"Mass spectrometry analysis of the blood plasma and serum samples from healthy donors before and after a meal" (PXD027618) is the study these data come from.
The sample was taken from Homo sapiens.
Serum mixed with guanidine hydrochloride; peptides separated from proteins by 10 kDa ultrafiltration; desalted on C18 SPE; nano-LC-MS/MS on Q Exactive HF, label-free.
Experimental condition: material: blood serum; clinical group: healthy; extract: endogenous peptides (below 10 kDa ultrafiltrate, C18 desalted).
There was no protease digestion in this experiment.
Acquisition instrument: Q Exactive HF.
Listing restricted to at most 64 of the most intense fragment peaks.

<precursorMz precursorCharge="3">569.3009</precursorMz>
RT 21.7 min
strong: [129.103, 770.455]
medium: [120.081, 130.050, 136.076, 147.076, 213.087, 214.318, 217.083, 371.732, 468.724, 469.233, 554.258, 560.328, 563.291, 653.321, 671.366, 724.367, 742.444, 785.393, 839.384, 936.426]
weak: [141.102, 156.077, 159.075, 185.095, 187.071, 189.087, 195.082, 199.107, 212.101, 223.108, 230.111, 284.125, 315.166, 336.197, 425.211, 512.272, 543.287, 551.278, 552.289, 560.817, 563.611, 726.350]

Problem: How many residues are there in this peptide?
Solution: Residues: 15.

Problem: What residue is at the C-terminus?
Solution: Tyrosine, i.e. Y.

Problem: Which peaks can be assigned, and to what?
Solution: 425.21 = y3 +SRY | 554.26 = y4 +E | 653.32 = y5 +V | 724.37 = y6 +A | 839.38 = y7 +D | 936.43 = y8 +P | 468.72 = y8^2+ | 217.08 = b2 +SE | 336.20 = b6^2+ | 770.46 = b7 +V | 189.09 = a2 | 563.29 = parent-H2O^3+ | 284.13 = internal PDA | 136.08 = imm(Y)

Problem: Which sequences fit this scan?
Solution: SEVRKAVPDAVESRY
Probability correct: 99%
Runners-up: -

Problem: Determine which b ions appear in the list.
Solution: b2, b6 and b7.

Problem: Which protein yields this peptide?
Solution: Platelet endothelial cell adhesion molecule (PECAM1, P16284), residues 714 to 728.

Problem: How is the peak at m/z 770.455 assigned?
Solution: You are looking at b7 at m/z 770.455, which corresponds to the first 7 residues (SEVRKAV), charge 1+.

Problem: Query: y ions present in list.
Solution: y3, y4, y5, y6, y7 and y8.